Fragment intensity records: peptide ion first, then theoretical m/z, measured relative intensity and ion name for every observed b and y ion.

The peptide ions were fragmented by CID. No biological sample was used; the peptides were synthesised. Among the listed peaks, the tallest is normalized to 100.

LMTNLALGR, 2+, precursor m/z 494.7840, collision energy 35
232.140 17 = y2
245.132 22 = b2
345.224 20 = y3
346.180 9 = b3
372.722 9 = y7^2
416.262 46 = y4
438.242 2 = y8^2
460.222 4 = b4
529.346 11 = y5
573.307 17 = b5
643.389 15 = y6
644.344 13 = b6
744.436 100 = y7
757.428 9 = b7
875.477 4 = y8

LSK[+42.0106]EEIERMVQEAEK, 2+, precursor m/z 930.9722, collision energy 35
276.155 17 = y2
347.193 21 = y3
371.229 8 = b3
476.235 20 = y4
500.271 1 = b4
514.275 12 = b8^2
560.277 5 = y9^2
579.795 7 = b9^2
604.294 25 = y5
616.819 4 = y10^2
629.314 35 = b5
681.340 5 = y11^2
693.358 16 = b11^2
703.362 35 = y6
742.398 71 = b6
745.861 10 = y12^2
757.880 28 = b12^2
793.398 21 = b13^2
830.914 37 = y13^2
834.403 34 = y7
857.919 29 = b14^2
871.441 10 = b7
874.430 29 = y14^2
990.504 39 = y8
1027.542 44 = b8
1119.546 15 = y9
1158.582 33 = b9
1232.630 16 = y10
1257.651 100 = b10
1361.673 35 = y11
1385.709 63 = b11
1490.716 14 = y12
1514.752 64 = b12
1585.789 55 = b13
1660.821 1 = y13
1714.832 35 = b14

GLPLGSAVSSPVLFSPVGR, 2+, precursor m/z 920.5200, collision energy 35
381.250 2 = b4
428.262 12 = y4
438.271 2 = b5
515.294 35 = y5
525.303 7 = b6
596.340 8 = b7
662.362 12 = y6
695.409 22 = b8
730.399 2 = y15^2
775.446 12 = y7
782.441 20 = b9
835.467 100 = y17^2
869.473 20 = b10
874.515 1 = y8
971.567 47 = y9
1058.599 37 = y10
1065.594 8 = b12
1145.631 53 = y11
1178.678 6 = b13
1244.700 23 = y12
1315.737 7 = y13
1325.746 18 = b14
1402.769 4 = y14
1412.778 7 = b15
1459.790 6 = y15
1608.900 2 = b17

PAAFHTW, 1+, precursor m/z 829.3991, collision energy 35
306.145 4 = y2
387.203 6 = b4
443.204 33 = y3
524.262 100 = b5
590.272 14 = y4
625.309 55 = b6
661.309 18 = y5
732.346 4 = y6

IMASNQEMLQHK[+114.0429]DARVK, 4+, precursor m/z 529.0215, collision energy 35
237.163 1 = y4^2
245.132 3 = b2
473.319 1 = y4
484.275 1 = y7^2
490.261 1 = y11^3
517.244 3 = b5
570.962 4 = y13^3
599.972 6 = y14^3
604.847 2 = y9^2
623.651 100 = y15^3
667.332 11 = y16^3
670.367 5 = y10^2
734.888 5 = y11^2
798.917 2 = y12^2
856.398 2 = b14^2
899.455 1 = y14^2

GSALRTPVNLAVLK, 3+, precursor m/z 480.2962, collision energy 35
145.061 3 = b2
216.098 2 = b3
293.669 2 = b6^2
329.182 7 = b4
342.195 2 = b7^2
359.265 2 = y3
391.730 28 = b8^2
427.279 8 = y8^2
430.302 8 = y4
448.751 4 = b9^2
505.293 4 = b10^2
540.812 2 = b11^2
543.386 4 = y5
555.853 24 = y10^2
586.331 2 = b6
590.346 3 = b12^2
612.395 45 = y11^2
647.914 100 = y12^2
657.429 23 = y6
756.498 1 = y7
782.452 2 = b8
853.551 2 = y8

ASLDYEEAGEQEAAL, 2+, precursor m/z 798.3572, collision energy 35
272.160 3 = b3
274.176 3 = y3
387.187 16 = b4
403.219 6 = y4
531.277 29 = y5
550.251 35 = b5
660.320 16 = y6
679.293 61 = b6
717.341 90 = y7
788.378 90 = y8
808.336 29 = b7
879.373 100 = b8
917.421 68 = y9
936.395 13 = b9
1046.464 45 = y10
1065.437 48 = b10
1193.496 23 = b11
1209.527 19 = y11
1322.538 23 = b12
1324.554 10 = y12
1393.575 48 = b13
1464.613 19 = b14

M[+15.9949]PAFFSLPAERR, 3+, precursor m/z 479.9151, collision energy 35
166.114 14 = y2^2
175.119 2 = y1
245.095 14 = b2
314.680 20 = y5^2
316.133 11 = b3
331.220 5 = y2
371.222 7 = y6^2
414.738 68 = y7^2
460.263 7 = y3
463.201 9 = b4
488.272 27 = y8^2
561.806 100 = y9^2
597.325 52 = y10^2
610.269 5 = b5
628.353 11 = y5
645.851 68 = y11^2

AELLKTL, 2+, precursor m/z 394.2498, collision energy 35
132.102 3 = y1
201.087 52 = b2
233.150 4 = y2
294.210 4 = y5^2
314.171 19 = b3
358.731 3 = y6^2
361.245 12 = y3
427.255 7 = b4
474.329 31 = y4
555.350 3 = b5
587.413 100 = y5
656.398 6 = b6

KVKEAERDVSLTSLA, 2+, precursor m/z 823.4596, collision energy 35
571.812 1 = b10^2
628.354 10 = b11^2
678.878 26 = b12^2
685.388 3 = b6
690.403 2 = y7
709.878 5 = y13^2
722.394 26 = b13^2
759.412 4 = y14^2
778.936 100 = b14^2
805.430 6 = y8
841.489 1 = b7
956.516 6 = b8
961.531 3 = y9
1055.584 10 = b9
1090.574 1 = y10
1142.616 2 = b10
1161.611 4 = y11
1255.700 6 = b11
1290.654 3 = y12
1418.749 2 = y13

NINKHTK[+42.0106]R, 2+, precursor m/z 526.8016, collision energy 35
175.119 4 = y1
228.134 17 = b2
292.169 3 = y4^2
342.177 10 = b3
345.224 6 = y2
356.217 4 = y5^2
413.238 49 = y6^2
439.746 1 = b7^2
446.272 24 = y3
470.272 21 = b4
583.331 100 = y4
607.331 2 = b5
708.379 3 = b6
711.426 22 = y5
825.469 34 = y6
878.484 7 = b7